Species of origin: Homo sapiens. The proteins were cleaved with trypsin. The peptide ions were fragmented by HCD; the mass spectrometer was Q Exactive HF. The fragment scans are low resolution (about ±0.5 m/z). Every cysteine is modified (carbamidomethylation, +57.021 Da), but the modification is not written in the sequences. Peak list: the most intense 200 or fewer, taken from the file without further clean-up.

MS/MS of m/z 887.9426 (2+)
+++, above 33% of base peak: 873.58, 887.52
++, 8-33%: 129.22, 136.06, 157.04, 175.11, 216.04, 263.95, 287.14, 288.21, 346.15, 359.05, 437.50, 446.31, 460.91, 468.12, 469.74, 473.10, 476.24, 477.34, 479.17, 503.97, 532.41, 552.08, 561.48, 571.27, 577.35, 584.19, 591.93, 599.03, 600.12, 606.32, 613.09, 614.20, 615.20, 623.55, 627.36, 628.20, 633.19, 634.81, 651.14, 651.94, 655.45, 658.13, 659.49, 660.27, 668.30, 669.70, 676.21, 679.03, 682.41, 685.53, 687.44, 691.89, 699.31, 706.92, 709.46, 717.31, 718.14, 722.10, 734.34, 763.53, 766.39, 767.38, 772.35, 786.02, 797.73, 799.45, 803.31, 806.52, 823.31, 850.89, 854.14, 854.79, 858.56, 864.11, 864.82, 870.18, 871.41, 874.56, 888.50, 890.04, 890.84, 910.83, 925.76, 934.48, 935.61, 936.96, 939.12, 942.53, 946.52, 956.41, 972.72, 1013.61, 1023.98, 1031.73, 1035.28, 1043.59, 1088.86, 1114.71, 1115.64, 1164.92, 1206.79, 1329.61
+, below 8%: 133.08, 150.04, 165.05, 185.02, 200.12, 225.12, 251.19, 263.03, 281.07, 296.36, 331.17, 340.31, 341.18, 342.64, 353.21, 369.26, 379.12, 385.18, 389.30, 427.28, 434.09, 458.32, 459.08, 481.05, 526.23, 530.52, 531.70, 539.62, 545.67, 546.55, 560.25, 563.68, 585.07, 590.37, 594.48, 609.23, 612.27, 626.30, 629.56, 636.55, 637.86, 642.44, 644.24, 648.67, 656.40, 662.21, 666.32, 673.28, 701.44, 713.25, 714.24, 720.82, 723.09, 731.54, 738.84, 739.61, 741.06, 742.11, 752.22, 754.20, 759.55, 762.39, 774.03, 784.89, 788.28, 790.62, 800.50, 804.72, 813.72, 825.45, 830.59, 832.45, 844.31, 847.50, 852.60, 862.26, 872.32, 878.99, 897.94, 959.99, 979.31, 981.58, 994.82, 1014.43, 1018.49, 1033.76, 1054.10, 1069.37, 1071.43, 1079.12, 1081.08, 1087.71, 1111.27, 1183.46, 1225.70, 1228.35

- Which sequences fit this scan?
  ALSSSSQAATHQNLGFR, 99%

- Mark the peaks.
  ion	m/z
a(2) or y(1)-H2O	157.04
y(1)	175.11
b(2)	185.02
a(4)	331.17
b(4)	359.05
y(3)	379.12
b(5)	446.31
y(5)	606.32
b(7)-NH3	644.24
y(6)	734.34
b(9)	803.31
y(7)	871.41
y(7) isotope	872.32
y(9)	1043.59
y(10)	1114.71
y(10) isotope	1115.64
y(12)	1329.61

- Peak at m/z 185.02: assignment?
  The peak at m/z 185.02 comes from b(2), that is, the first 2 residues (AL), charge 1+.